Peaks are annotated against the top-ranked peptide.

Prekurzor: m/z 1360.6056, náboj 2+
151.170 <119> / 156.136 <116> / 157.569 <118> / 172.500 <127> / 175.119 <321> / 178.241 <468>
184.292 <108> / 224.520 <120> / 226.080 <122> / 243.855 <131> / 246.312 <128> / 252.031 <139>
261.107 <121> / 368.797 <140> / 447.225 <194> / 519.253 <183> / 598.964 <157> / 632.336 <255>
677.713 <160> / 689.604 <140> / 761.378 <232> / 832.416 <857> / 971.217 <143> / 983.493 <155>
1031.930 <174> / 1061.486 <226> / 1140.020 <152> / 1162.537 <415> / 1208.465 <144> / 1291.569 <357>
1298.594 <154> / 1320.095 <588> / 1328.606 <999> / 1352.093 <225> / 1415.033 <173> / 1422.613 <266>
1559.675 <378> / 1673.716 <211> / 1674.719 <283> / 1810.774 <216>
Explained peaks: 175.119 (y_1), 519.253 (y_4), 632.336 (y_5), 761.378 (y_6), 832.416 (y_7), 1061.486 (y_9), 1162.537 (y_10), 1291.569 (y_11), 1422.613 (y_12), 1559.675 (y_13), 1673.716 (y_14), 1810.774 (y_15), 1298.594 (b_11), 447.225 (b_4-H2O), 983.493 (b_9-CH4SO), 1328.606 (prec-CH4SO^2), 1352.093 (prec-NH3^2), 1674.719 (y_14 13C)
First choice: LTYSINAM(+15.99)HNHMETNDAEITNER, 0.99
Mods: oxidation on M8
Chemical formula: C111H174N34O42S2
Calculated monoisotopic mass: 2719.1966 Da
Intensity explained: 61%
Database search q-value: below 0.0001
Order not shown by the fragments: L1-M8, N15-D16, T20-E22

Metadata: Material from Prevotella intermedia ATCC 25611 = DSM 20706 was analysed. Sample details: strain: ATCC 25611; medium: brain-heart infusion and tryptic soy broth with hemin, vitamin K and cysteine; time: 24 h growth. The enzyme used for digestion was trypsin. MS used: Orbitrap Fusion Lumos.